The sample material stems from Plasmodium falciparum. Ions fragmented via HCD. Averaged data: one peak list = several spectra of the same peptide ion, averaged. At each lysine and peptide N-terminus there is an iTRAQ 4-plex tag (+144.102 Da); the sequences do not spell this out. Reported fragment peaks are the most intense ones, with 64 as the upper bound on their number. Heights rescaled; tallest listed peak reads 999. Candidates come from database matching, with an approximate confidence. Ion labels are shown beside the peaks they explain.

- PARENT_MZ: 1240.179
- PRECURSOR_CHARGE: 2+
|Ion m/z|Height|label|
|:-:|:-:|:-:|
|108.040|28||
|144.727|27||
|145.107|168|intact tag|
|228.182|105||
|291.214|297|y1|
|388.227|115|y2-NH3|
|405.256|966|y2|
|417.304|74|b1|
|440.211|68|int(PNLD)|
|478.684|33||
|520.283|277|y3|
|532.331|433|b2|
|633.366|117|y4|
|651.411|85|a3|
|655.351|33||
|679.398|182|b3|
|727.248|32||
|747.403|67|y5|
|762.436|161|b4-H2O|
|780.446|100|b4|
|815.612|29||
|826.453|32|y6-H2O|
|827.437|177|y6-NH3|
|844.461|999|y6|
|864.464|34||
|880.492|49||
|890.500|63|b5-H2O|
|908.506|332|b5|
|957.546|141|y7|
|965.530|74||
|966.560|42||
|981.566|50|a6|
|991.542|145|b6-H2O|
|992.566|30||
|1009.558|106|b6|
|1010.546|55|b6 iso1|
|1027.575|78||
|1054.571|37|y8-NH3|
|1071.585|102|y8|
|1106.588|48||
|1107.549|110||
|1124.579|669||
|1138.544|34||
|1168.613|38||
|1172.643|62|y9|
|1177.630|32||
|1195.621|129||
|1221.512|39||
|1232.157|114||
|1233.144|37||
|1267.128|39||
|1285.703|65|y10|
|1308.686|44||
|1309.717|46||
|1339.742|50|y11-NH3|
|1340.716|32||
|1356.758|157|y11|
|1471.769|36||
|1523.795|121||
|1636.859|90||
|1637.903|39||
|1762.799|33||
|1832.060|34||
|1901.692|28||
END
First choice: KDFTQTNALTNLPNLDNK
Match probability: 99%
Calculated monoisotopic mass: 2478.3444 Da | Intensity explained: 70% | Bond coverage: 17 of 17 | Stretches of unproven order: none